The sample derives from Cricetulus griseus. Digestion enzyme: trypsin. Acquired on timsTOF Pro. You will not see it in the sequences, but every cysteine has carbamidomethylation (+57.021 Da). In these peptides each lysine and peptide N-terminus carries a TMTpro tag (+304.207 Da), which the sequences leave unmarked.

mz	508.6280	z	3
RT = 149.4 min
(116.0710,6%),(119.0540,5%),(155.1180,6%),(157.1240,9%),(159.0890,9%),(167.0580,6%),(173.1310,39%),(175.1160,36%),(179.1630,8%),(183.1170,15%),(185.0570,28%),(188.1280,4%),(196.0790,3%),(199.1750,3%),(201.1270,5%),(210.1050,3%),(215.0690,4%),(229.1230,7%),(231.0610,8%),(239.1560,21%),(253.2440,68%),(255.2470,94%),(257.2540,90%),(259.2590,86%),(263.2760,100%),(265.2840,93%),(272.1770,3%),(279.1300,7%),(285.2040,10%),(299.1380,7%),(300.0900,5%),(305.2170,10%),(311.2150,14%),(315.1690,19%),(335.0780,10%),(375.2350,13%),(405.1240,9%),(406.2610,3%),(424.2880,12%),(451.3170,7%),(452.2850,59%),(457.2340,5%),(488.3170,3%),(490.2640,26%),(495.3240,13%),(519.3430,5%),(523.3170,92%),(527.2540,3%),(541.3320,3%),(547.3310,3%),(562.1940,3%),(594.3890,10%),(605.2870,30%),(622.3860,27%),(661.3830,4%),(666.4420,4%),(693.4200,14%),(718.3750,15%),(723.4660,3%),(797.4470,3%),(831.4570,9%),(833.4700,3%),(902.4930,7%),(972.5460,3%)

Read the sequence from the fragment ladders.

Precursor (3+) at m/z 508.6280: neutral mass 1522.862 Da.

Here is the y series, read from the C-terminus and starting from water plus a proton (19.018):
y1 175.1160: +156.0982 = R
y3 375.2350: +200.1190 = a mass that would fit L/I + S, or T + V
y4 490.2640: +115.0290 = D
y5 605.2870: +115.0230 = D
y6 718.3750: +113.0880 = L/I
y7 831.4570: +113.0820 = L/I
y8 902.4930: +71.0360 = A
MH+ - last y ion: 621.38 = a gap that this step does not resolve

b series, read from the N-terminus, beginning at a proton (1.007):
b1 452.2850: +451.2777 = F with the terminal +304.21
b2 523.3170: +71.0320 = A
b3 622.3860: +99.0690 = V
b4 693.4200: +71.0340 = A

Combined: FAVALLDD{200.1190}R. These steps give only the mass of each gap. L stands for leucine or isoleucine, which have the same mass.

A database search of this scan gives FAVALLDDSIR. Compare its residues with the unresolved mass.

200.1190: SI, 200.116 by calculation
Whole peptide: calculated 1522.868 Da, measured 1522.862.

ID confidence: 0.99
Labelled peaks:
175.1160	y1
375.2350	y3
424.2880	a1
452.2850	b1
490.2640	y4
495.3240	a2
523.3170	b2
594.3890	a3
605.2870	y5
622.3860	b3
693.4200	b4
718.3750	y6
831.4570	y7
902.4930	y8